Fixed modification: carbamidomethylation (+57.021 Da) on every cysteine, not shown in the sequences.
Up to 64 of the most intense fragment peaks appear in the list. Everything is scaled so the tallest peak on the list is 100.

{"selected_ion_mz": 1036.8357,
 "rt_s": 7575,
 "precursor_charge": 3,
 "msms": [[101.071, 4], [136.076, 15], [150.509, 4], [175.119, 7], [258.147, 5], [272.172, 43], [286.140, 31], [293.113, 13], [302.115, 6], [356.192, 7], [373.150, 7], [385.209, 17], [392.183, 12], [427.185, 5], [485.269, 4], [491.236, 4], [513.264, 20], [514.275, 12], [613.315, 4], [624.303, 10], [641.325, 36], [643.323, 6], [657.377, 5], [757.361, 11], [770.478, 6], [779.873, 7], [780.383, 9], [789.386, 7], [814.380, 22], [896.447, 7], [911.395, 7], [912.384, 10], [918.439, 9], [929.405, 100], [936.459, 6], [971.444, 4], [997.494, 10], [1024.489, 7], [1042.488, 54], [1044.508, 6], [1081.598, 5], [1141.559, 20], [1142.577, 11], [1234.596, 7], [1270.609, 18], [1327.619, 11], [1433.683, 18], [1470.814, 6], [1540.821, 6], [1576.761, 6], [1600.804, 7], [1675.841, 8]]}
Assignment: DGLVGAQPGTTPFYTAVYEVLDGNEQNPR, probability 99%
Modifications: none | Theoretical neutral mass: 3107.4836 Da | Share of listed intensity explained: 80% | Residues the ladder does not order: D1-L3, G5-A6, P8-T10, P12-A16, Q26-N27
Assignments: 101.071 (immonium Q) | 136.076 (immonium Y) | 175.119 (y1) | 258.147 (a3) | 272.172 (y2) | 286.140 (b3) | 293.113 (internal YE) | 356.192 (internal VGAQ) | 385.209 (b4) | 392.183 (internal VYE) | 485.269 (a6) | 513.264 (b6) | 514.275 (y4) | 624.303 (b7-NH3) | 641.325 (b7) | 643.323 (y5) | 757.361 (y6) | 814.380 (y7) | 896.447 (b10) | 911.395 (y8-H2O) | 912.384 (y8-NH3) | 929.405 (y8) | 997.494 (b11) | 1024.489 (y9-H2O) | 1042.488 (y9) | 1141.559 (y10) | 1234.596 (y22(2+)) | 1270.609 (y11) | 1433.683 (y12) | 1576.761 (b16) | 1675.841 (b17)

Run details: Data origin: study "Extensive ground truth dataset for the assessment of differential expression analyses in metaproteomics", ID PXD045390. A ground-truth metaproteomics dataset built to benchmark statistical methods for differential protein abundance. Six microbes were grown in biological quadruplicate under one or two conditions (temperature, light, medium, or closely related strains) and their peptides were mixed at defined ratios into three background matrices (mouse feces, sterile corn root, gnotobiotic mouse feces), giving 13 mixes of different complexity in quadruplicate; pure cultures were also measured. Proteolysis: trypsin. Fragmentation by HCD; spectra measured on Orbitrap Exploris 480.